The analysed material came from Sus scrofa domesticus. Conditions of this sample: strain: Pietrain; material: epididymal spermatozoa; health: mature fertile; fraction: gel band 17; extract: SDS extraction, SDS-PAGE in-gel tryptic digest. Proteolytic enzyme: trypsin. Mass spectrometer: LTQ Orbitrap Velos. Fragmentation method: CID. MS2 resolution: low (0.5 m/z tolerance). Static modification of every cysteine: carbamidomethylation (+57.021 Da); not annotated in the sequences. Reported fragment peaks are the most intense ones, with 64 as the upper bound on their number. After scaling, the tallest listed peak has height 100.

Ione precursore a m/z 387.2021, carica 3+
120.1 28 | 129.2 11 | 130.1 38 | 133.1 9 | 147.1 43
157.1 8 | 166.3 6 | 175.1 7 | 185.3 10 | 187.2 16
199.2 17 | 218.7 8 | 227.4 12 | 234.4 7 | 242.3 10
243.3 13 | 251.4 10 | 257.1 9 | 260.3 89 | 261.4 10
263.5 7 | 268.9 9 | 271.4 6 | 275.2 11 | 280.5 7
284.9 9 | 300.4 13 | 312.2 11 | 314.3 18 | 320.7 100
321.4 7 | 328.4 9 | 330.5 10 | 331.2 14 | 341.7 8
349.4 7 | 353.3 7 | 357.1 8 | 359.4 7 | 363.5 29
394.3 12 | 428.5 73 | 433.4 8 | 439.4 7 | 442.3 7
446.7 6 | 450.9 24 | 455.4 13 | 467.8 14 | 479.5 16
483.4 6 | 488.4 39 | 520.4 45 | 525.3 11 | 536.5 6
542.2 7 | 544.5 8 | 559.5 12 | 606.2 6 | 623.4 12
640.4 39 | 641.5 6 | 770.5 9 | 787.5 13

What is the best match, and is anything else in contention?
IHCNDFLIK, 0.99

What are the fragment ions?
* 320.7 = b5++
* 260.3 = y2
* 520.4 = y4
* 147.1 = y1
* 640.4 = b5
* 120.1 = imm(F)
* 450.9 = b7++
* 187.2 = y3++
* 455.4 = y7++
* 243.3 = y2-NH3
* 787.5 = b6
* 394.3 = b6++
* 525.3 = b4
* 129.2 = y1-H2O
* 242.3 = y2-H2O
* 641.5 = b5 iso1